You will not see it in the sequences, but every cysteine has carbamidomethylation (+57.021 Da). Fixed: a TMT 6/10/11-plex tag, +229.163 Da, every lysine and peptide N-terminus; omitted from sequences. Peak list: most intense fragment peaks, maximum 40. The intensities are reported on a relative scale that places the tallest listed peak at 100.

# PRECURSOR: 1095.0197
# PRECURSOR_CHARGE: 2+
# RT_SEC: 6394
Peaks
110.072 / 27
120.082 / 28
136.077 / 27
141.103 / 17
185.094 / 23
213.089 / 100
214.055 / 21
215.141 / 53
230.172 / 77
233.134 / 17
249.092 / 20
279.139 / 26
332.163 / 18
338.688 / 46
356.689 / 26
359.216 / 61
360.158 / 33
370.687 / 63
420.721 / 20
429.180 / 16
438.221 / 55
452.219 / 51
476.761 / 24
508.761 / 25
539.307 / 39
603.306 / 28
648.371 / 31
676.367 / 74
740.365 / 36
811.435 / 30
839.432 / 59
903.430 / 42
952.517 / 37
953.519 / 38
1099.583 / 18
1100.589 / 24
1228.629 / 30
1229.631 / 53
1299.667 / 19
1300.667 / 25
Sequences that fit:
1. EPM[+15.9949]HYIFEAPDFSTM[+15.9949]I - 90%
Modifications: oxidation on M3 and oxidation on M15; Elemental formula: C97[13C]4H146N19[15N]O30S2; Monoisotopic mass: 2188.0060 Da; Precursor mass error: +8.6 ppm; Share of listed intensity explained: 53%; Protein match: 60 kDa chaperonin (Dhaf_0716, B8FVZ4); Organism: Desulfitobacterium hafniense; Residues whose order the peaks leave open: P2-M3, I6-T14, M15-I16
Peaks accounted for: cleaved tag 230.17, b4-CH4SO 676.37, b1 359.22, b5-CH4SO 839.43, y2-CH4SO 215.14, b5 903.43, b3-CH4SO 539.31, b6-CH4SO iso1 953.52, b6-CH4SO 952.52, b4 740.37, b8-CH4SO 1228.63, b3 603.31, imm(F) 120.08, imm(H) 110.07, imm(Y) 136.08, y2 279.14, b9-CH4SO iso1 1300.67, b7-CH4SO iso1 1100.59, b9-CH4SO 1299.67, b7-CH4SO 1099.58

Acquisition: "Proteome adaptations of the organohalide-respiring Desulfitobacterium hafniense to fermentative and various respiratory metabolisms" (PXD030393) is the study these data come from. In terms of species, the sample is from Desulfitobacterium hafniense DCB-2. Sample conditions: strain: DCB-2; material: cells; extract: OFF-Gel peptide fraction; fraction: 01. The protein sample was treated with trypsin for digestion. Mass spectrometer Orbitrap Fusion Lumos, fragmentation HCD.